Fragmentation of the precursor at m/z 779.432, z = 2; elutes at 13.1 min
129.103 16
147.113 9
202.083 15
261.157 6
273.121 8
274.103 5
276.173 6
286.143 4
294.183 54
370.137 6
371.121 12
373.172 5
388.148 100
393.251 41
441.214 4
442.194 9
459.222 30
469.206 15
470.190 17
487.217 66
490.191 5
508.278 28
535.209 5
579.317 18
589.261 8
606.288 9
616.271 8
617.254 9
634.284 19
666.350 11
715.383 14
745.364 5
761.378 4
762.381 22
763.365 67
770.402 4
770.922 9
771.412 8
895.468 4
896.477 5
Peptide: KAENLEKEELLNK
How sure: 0.90
PTMs: none
Molecular formula: C67H116N18O24
Share of listed intensity explained: 8%
Bonds covered: 3 of 12
From protein: 2-oxoglutarate oxidoreductase beta subunit (korB, Q6LXN3)
Residues: 230-242
Measured neutral mass: 1556.849 Da
Stretches of unproven order: A2-L11
Ions assigned:
129.103 16 y1-18
147.113 9 y1
202.083 15 ?
261.157 6 y2
273.121 8 ?
274.103 5 ?
276.173 6 ?
286.143 4 ?
294.183 54 ?
370.137 6 ?
371.121 12 ?
373.172 5 ?
388.148 100 ?
393.251 41 ?
441.214 4 ?
442.194 9 ?
459.222 30 ?
469.206 15 ?
470.190 17 ?
487.217 66 ?
490.191 5 ?
508.278 28 ?
535.209 5 ?
579.317 18 ?
589.261 8 ?
606.288 9 ?
616.271 8 ?
617.254 9 ?
634.284 19 ?
666.350 11 ?
715.383 14 y12^2
745.364 5 ?
761.378 4 ?
762.381 22 ?
763.365 67 ?
770.402 4 ?
770.922 9 precursor-17^2
771.412 8 ?
895.468 4 ?
896.477 5 ?

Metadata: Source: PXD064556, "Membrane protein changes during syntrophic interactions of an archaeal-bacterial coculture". The study covers Nitratidesulfovibrio vulgaris str. Hildenborough and Methanococcus maripaludis S2. Sample details: material: whole cells; medium: CCMA medium, anaerobic, 37 °C; time: stationary phase. Protein digestion was performed with trypsin. Spectra from Orbitrap Exploris 480, fragmentation method HCD.